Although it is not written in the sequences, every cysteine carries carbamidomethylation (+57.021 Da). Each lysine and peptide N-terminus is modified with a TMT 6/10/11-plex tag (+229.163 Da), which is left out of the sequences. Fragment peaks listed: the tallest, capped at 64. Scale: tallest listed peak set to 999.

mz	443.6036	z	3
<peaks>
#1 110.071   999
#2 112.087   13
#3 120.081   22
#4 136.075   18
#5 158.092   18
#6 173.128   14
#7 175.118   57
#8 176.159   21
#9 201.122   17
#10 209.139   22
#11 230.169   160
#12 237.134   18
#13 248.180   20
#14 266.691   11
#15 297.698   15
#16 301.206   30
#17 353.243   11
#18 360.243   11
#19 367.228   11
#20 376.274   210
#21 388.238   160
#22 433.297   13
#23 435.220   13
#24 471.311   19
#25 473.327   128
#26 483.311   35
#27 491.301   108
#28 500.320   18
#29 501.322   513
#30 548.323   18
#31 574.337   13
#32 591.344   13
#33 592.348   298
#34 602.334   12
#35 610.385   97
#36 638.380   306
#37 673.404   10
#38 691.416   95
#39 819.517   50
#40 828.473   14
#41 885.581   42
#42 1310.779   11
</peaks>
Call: ASLHVTDK, probability 0.99
Mass error: +1.8 ppm; Share of listed intensity explained: 88%; Protein: Uncharacterized protein (NEMVEDRAFT_v1g237029, A7S8J3); Species: Nematostella vectensis; Observed mass: 1327.789 Da; Residues whose order the peaks leave open: none
Peak identities: 110.071: imm H; 173.128: internal SL-28; 201.122: internal SL; 209.139: internal HV-28; 230.169: cleaved tag; 237.134: internal HV; 301.206: b1; 360.243: a2; 376.274: y1; 388.238: b2; 473.327: a3; 483.311: b3-18; 491.301: y2; 501.322: b3; 574.337: y3-18; 592.348: y3; 610.385: a4; 638.380: b4; 673.404: y4-18; 691.416: y4; 828.473: y5

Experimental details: The origin of the sample is Nematostella vectensis. The digestion used trypsin. Mass spectrometer: Q Exactive.